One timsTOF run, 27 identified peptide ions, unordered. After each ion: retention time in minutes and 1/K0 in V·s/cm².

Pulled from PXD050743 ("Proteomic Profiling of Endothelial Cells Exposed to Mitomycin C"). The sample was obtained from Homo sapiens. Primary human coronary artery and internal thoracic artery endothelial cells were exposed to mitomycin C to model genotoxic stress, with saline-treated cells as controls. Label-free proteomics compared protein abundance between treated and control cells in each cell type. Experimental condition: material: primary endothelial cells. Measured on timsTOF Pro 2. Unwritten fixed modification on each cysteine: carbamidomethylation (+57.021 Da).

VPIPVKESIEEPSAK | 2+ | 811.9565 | 24.0 min | 1.091
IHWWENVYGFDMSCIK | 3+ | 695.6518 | 54.0 min | 0.931
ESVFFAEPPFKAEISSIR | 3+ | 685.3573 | 52.5 min | 0.871
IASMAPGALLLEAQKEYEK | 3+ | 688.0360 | 49.8 min | 1.023
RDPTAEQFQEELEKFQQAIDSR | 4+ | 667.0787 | 55.4 min | 0.892
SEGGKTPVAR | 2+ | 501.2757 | 5.8 min | 0.843
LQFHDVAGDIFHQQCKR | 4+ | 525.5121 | 31.5 min | 0.810
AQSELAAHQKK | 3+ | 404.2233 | 5.2 min | 0.706
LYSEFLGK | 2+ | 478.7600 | 27.7 min | 0.812
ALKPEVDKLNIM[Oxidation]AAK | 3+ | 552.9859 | 22.0 min | 0.880
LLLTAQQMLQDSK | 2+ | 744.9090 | 40.5 min | 1.036
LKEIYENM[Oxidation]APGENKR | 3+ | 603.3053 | 10.5 min | 0.864
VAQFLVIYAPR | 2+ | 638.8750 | 48.2 min | 0.995
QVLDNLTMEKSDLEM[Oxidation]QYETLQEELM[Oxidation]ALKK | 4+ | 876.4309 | 59.0 min | 1.059
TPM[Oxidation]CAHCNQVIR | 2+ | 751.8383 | 8.3 min | 1.030
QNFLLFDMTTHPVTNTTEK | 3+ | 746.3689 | 50.1 min | 0.893
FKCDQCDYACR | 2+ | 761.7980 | 8.8 min | 1.002
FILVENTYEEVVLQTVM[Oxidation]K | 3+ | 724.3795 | 58.8 min | 0.956
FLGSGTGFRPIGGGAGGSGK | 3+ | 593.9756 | 27.2 min | 0.841
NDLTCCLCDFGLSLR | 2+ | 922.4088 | 54.6 min | 1.121
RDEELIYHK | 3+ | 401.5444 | 9.9 min | 0.730
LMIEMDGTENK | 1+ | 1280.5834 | 25.1 min | 1.554
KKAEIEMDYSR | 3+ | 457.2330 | 10.7 min | 0.773
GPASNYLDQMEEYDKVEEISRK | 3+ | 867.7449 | 37.4 min | 0.992
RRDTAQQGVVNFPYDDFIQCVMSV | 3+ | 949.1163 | 61.1 min | 1.001
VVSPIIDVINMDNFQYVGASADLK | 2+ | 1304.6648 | 61.3 min | 1.360
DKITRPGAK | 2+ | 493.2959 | 5.8 min | 0.819